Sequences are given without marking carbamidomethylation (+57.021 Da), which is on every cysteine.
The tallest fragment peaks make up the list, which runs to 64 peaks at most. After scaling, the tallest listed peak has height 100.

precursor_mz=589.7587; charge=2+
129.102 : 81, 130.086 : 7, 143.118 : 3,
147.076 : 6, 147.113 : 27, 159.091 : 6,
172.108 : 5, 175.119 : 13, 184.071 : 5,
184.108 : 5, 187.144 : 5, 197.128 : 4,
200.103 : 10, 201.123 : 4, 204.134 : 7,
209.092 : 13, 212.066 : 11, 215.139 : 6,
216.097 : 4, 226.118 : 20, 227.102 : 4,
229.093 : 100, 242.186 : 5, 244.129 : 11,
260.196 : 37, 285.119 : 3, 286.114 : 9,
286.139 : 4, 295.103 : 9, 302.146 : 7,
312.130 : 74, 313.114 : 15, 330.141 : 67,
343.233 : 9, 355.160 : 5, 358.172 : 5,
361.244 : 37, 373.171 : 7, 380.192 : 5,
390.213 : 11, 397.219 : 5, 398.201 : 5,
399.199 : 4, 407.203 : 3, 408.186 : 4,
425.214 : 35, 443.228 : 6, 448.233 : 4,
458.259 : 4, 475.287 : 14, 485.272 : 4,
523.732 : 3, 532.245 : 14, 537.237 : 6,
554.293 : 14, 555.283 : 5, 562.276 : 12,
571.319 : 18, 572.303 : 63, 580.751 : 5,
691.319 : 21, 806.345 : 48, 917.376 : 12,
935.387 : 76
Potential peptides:
1. DKEDENCLR [very high]
Chemical formula: C45H75N15O20S | Calculated mass: 1177.5034 Da | Error: -0.4 ppm | Backbone bonds with an ion: 7 of 8 | Observed mass: 1177.503 Da
Fragment ions: 175.119: y1; 226.118: b2-H2O; 227.102: b2-NH3; 244.129: b2; 355.160: b3-H2O; 373.171: b3; 448.233: y3; 523.732: y8-NH3^2; 532.245: y8^2; 562.276: y4; 580.751: precursor-H2O^2; 691.319: y5; 806.345: y6; 917.376: y7-H2O; 935.387: y7

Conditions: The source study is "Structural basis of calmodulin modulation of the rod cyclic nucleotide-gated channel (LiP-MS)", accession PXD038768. The origin of the sample is Bos taurus. Sample details: material: rod outer segment membranes. Digestion protease: trypsin. Spectra were recorded on Orbitrap Exploris 480 using HCD fragmentation.